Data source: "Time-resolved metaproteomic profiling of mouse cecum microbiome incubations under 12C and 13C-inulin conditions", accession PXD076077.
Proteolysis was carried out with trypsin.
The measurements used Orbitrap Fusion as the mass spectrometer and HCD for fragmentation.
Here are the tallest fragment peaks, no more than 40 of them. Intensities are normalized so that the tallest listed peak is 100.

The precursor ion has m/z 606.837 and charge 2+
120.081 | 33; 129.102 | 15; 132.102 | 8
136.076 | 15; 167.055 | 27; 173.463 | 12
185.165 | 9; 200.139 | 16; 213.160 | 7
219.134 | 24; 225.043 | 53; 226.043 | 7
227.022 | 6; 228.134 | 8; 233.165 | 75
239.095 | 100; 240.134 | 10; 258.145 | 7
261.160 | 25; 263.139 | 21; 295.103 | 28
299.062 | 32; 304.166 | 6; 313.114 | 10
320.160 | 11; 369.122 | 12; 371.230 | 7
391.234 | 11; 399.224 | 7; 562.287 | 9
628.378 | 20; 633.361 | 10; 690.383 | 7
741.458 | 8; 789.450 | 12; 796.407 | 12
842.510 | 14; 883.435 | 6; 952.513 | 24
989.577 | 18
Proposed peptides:
* FIYGVLEKPF, very high, 99%
Molecular formula: C62H89N11O14 | Bond coverage: 5 of 9 | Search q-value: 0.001 | Measured neutral mass: 1211.659 Da | Peptide ends: one end was not made by the enzyme | Residues whose order the peaks leave open: F1-I2, G4-V5, L6-E7, P9-F10
Annotated peaks:
ion	m/z
immonium F	120.08
immonium Y	136.08
a2	233.17
b2	261.16
y2	263.14
YGV internal	320.16
LEK internal	371.23
y3	391.23
GVLE internal	399.22
y5	633.36
y7	789.45
y8	952.51